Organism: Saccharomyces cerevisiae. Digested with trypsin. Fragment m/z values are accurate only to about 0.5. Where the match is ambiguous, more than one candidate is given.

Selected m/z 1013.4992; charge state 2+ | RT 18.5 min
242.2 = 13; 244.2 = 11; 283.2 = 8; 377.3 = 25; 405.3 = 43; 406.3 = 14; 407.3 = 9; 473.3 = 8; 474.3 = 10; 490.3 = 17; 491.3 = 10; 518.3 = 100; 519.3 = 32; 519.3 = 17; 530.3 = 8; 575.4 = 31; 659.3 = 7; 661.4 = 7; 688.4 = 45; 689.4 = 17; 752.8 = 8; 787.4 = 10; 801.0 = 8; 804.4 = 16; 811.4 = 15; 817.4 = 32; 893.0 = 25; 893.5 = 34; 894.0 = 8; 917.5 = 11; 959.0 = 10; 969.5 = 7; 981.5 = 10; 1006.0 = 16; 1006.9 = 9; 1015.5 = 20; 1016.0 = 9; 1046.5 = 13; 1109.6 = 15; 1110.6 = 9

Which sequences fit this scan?
GAIYLGNDIEYEGLGGQTR (confident)

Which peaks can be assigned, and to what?
688.4  y_7
817.4  y_8 +E
1109.6  y_10 +EY
811.4  y_15++
893.0  y_16++ +Y
242.2  b_3 +GAI
405.3  b_4 +Y
575.4  b_6 +LG
689.4  b_7 +N
804.4  b_8 +D
917.5  b_9 +I
1046.5  b_10 +E
787.4  b_8-NH3
377.3  a_4
490.3  a_5
661.4  a_7
518.3  y_5 or b_5
406.3  b_4 M+1
1110.6  y_10 M+1